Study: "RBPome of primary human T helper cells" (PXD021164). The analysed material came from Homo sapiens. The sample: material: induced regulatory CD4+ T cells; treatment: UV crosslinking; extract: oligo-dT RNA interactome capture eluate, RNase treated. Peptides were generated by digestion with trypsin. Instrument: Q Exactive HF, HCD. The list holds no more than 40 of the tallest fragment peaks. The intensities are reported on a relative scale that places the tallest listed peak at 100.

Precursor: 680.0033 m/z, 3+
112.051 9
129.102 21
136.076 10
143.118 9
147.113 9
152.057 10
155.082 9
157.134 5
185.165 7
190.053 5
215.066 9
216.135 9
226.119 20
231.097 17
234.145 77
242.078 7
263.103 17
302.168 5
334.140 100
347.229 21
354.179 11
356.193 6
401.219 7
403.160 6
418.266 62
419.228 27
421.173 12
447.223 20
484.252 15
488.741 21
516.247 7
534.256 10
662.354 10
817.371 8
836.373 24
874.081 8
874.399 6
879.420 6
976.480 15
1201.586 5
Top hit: (cam)-IGQQPQQPGAPPQQDYTK, very low, 35%
Measured neutral mass: 2036.988 Da
What each peak is: 147.113: y(1)+, 879.420: y(7)+, 976.480: y(8)+, 488.741: y(8)++, 1201.586: y(11)+, 356.193: b(3)+, 484.252: b(4)+, 129.102: y(1)-H2O+, 143.118: a(1)+, 136.076: immonium Y